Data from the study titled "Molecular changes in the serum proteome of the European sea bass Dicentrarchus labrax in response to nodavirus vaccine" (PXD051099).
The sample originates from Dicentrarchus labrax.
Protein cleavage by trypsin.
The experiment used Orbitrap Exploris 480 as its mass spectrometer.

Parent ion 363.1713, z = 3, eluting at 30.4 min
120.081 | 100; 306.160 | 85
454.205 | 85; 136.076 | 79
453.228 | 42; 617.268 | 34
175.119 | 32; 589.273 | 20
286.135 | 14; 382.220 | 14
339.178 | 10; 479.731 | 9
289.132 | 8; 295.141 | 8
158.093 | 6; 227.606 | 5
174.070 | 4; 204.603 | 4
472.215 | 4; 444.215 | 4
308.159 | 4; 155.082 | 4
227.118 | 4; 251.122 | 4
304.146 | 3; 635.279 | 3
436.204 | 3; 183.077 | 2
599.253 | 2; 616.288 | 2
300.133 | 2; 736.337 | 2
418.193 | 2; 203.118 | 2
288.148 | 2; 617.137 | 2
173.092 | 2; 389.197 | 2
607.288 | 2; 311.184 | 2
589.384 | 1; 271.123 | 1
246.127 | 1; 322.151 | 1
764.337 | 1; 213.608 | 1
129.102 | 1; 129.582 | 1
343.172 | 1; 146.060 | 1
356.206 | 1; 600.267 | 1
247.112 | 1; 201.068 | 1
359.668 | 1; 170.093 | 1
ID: EARDYFMR (99%)
Modified residues: none
Mass error: +0.4 ppm
Precursor neutral mass: 1086.492 Da
Residues whose order the peaks leave open: R3-D4
Fragment assignments: 120.081 [Imm-F] | 136.076 [Imm-Y] | 158.093 [y1-NH3] | 170.093 [b3-H2O(2+)] | 173.092 [a2] | 175.119 [y1] | 183.077 [b2-H2O] | 227.118 [y3(2+)] | 227.606 [b4-H2O(2+)] | 288.148 [y2-H2O] | 289.132 [y2-NH3] | 300.133 [y4-NH3(2+)] | 306.160 [y2] | 339.178 [b3-H2O] | 343.172 [int ARD] | 436.204 [y3-NH3] | 444.215 [y6(2+)] | 453.228 [y3] | 454.205 [b4-H2O] | 472.215 [b4] | 479.731 [y7(2+)] | 607.288 [a5] | 616.288 [y4] | 617.268 [b5-H2O] | 635.279 [b5] | 764.337 [b6-H2O]